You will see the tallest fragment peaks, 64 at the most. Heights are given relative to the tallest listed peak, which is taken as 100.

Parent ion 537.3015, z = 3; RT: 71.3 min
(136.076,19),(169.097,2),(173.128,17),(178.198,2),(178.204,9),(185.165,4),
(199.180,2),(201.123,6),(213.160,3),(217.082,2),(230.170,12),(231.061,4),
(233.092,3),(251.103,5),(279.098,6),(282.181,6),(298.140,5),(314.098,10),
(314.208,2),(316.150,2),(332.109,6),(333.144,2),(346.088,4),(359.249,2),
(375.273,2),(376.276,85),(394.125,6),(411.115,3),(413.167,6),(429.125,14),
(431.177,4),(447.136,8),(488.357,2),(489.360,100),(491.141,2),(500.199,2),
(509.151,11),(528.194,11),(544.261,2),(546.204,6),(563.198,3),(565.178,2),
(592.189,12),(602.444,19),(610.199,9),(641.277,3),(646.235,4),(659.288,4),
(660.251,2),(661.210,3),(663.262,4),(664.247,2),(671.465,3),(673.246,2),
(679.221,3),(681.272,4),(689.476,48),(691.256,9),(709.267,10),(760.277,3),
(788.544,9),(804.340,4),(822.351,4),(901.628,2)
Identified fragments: y1 +K(+229.16) 376.276 | y2 +L 489.360 | y3 +L 602.444 | y4 +S 689.476 | y5 +V 788.544 | y6 +L 901.628 | b2 +YD 279.098 | b3 +D 394.125 | b4 +D 509.151 | b5 +T 610.199 | b6 +V 709.267 | b7 +L 822.351 | y1-NH3 359.249 | y4-H2O 671.465 | b4-H2O 491.141 | b5-H2O 592.189 | b6-H2O 691.256 | b7-H2O 804.340 | a2 251.103 | a6 681.272 | TV-CO internal 173.128 | VL-CO internal 185.165 | TV internal 201.123 | VL internal 213.160 | DT internal 217.082 | DD internal 231.061 | DTV-H2O internal 298.140 | DDT-H2O internal 314.098 | TVL internal 314.208 | DTV internal 316.150 | DDT internal 332.109 | DDD internal 346.088 | DDTV internal 431.177 | DDDT internal 447.136 | immonium Y 136.076 | tag ion 230.170
Candidate: YDDDTVLVSLLK(+229.16)
Certainty: confident
Mods: a TMT 6/10/11-plex tag on K12
Elemental formula: C70[13C]4H121N14[15N]O24
Monoisotopic mass: 1608.8813 Da
Share of listed intensity explained: 81%
Bonds covered: 10 of 11
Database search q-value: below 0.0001
Protein match: Ubiquitin-like modifier-activating enzyme ATG7 (Atg7, Q9D906)
Position in protein: 199-210
Protein's organism: Mus musculus
Precursor neutral mass: 1608.883 Da
Order taken from the database: Y1-D2

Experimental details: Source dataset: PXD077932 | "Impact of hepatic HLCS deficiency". Taxon: Mus musculus. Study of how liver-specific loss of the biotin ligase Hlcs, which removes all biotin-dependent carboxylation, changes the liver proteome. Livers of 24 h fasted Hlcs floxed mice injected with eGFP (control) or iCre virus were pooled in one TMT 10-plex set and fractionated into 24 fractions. Conditions of this sample: run type: fraction series; material: liver; genotype: Hlcs floxed; time: 24 h fasted; tmt mix: eGFP-injected control and iCre-injected Hlcs liver knockout; fraction: 14. The enzyme used for digestion was trypsin. Instrument: Orbitrap Fusion Lumos, HCD.